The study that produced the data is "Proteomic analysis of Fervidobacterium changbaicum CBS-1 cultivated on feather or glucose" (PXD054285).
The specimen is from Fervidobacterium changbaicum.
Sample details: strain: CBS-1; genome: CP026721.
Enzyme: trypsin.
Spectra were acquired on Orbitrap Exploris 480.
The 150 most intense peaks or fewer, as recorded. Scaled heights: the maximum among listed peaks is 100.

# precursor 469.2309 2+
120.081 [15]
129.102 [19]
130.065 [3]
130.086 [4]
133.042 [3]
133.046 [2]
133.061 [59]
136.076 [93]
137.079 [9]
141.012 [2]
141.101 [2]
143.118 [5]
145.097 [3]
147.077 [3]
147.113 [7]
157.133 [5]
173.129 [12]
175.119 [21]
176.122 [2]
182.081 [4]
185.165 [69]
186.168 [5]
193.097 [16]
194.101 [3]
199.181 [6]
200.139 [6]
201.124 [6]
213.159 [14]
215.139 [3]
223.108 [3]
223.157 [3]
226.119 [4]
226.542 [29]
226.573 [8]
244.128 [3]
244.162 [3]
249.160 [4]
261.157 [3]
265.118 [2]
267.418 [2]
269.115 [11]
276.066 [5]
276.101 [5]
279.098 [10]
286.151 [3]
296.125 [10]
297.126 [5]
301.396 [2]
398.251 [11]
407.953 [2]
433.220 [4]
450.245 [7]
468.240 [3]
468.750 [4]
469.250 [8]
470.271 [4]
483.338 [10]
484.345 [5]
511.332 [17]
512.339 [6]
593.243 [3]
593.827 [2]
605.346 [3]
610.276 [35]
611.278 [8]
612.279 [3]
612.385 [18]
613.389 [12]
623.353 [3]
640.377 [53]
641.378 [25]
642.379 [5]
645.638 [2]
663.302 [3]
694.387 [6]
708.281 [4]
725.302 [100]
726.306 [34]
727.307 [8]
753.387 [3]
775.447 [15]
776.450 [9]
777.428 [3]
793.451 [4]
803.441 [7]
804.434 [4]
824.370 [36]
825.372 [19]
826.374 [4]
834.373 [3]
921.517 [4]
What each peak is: y(1) +R = 175.119; y(3) +FQ = 450.245; y(4) +C[Carbamidomethyl] = 610.276; y(5) +D = 725.302; y(6) +V = 824.370; b(2) +IV = 213.159; y(2)-NH3 = 286.151; y(3)-NH3 = 433.220; y(4)-NH3 = 593.243; y(5)-NH3 = 708.281; a(2) = 185.165; immonium F = 120.081; immonium C(cam) = 133.042; y(1)+i = 176.122; a(2)+i = 186.168; y(4)+i = 611.278; y(4)+2i = 612.279; y(5)+i = 726.306; y(5)+2i = 727.307; y(6)+i = 825.372; y(6)+2i = 826.374
Assignment: IVDC[Carbamidomethyl]FQR (very high, 98%)
Molecular formula: C40H64N12O12S
Calculated monoisotopic mass: 936.4487 Da
Error: -1.6 ppm
Share of listed intensity explained: 38%
Backbone bonds with an ion: 5 of 6
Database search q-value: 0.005
Source protein: Alpha-amylase (CBS1_07165, A0ABX5QSZ2)
Position in protein: 270-276
Observed mass: 936.447 Da
Order not shown by the fragments: F5-Q6